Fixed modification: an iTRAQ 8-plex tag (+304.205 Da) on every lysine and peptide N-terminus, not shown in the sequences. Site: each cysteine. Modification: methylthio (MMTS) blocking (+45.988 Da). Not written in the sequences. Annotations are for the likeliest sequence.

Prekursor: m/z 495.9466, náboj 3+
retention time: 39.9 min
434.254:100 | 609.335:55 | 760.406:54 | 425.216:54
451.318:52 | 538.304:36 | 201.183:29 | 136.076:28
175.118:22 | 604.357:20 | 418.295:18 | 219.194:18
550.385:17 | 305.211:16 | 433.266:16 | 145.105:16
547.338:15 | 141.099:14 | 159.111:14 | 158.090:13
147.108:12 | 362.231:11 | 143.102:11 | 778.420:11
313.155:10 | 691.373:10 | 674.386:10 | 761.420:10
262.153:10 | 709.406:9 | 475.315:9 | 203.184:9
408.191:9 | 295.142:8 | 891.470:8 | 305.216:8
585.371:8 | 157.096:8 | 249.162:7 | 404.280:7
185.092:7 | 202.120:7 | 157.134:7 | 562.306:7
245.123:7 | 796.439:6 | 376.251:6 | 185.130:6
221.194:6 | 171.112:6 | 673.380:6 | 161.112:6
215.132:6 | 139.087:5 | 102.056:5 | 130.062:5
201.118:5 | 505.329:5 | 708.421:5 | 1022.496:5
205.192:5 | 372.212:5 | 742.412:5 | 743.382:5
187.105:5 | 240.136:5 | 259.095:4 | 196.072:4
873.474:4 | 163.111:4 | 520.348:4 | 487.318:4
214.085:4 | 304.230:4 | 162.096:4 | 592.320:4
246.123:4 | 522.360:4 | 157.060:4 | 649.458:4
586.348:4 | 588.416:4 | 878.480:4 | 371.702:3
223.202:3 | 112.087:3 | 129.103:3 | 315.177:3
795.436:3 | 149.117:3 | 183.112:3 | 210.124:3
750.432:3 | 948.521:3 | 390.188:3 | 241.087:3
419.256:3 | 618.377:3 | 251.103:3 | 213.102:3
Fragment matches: 175.118 [y1], 262.153 [y2], 425.216 [y3], 538.304 [y4], 609.335 [y5], 795.436 [y7], 434.254 [b1], 547.338 [b2], 604.357 [b3], 778.420 [b5], 948.521 [b7], 158.090 [y1-NH3], 245.123 [y2-NH3], 408.191 [y3-NH3], 691.373 [y6-NH3], 586.348 [b3-H2O], 673.380 [b4-H2O], 760.406 [b5-H2O], 750.432 [a5], 157.134 [int(AL-CO)], 159.111 [int(SV-CO)], 171.112 [int(LG)], 185.130 [int(AL)], 187.105 [int(SV)], 251.103 [int(YS)], 102.056 [Imm-E], 112.087 [Imm-R-NH3], 136.076 [Imm-Y], 305.211 [whole tag]
Assignment: ELGSSVALYSR
Match confidence: 99%
Modifications: only the fixed ones
Calculated monoisotopic mass: 1484.8142 Da
Cleavages seen: 10 of 10
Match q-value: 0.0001
From protein: Heat shock protein 75 kDa, mitochondrial (TRAP1, Q12931)
Protein's organism: Homo sapiens
Precursor neutral mass: 1484.818 Da
Stretches of unproven order: none

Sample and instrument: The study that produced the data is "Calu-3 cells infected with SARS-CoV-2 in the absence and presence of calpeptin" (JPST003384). Species sampled: Homo sapiens. Recorded for this sample: strain: Calu-3; material: cells. Digest: trypsin. Spectrometer: TripleTOF 5600.